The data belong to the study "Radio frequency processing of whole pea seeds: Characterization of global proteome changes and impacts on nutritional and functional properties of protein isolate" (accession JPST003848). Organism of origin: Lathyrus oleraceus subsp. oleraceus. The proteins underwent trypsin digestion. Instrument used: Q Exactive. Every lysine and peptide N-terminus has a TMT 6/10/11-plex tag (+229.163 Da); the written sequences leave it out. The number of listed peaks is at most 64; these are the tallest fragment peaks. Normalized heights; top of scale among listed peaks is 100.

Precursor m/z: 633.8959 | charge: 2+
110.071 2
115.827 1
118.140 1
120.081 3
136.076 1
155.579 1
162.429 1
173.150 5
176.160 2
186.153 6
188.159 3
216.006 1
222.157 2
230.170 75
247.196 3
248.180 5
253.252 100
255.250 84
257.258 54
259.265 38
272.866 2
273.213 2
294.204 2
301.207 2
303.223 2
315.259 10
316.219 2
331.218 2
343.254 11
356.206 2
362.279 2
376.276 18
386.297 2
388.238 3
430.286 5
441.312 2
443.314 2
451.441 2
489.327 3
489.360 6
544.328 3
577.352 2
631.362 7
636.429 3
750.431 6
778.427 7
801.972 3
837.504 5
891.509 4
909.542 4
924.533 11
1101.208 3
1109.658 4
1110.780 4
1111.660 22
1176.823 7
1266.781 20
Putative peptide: ISSGGFLK (95%)
Calculated mass: 1265.7749 Da
Precursor mass error: +1.8 ppm
Matched intensity: 33%
Taxon: Pisum sativum
Observed mass: 1265.777 Da
Order taken from the database: S3-G5
Peak annotations: {"tag ion": 230.170, "precursor+": 1266.781, "y1+": 376.276, "b1+": 343.254, "y7+": 924.533, "a1+": 315.259, "b5+": 631.362, "b6+": 778.427, "a6+": 750.431, "y2+": 489.360, "b2+": 430.286, "y6+": 837.504, "b7+": 891.509, "y3+": 636.429, "imm(F)": 120.081, "a3+": 489.327}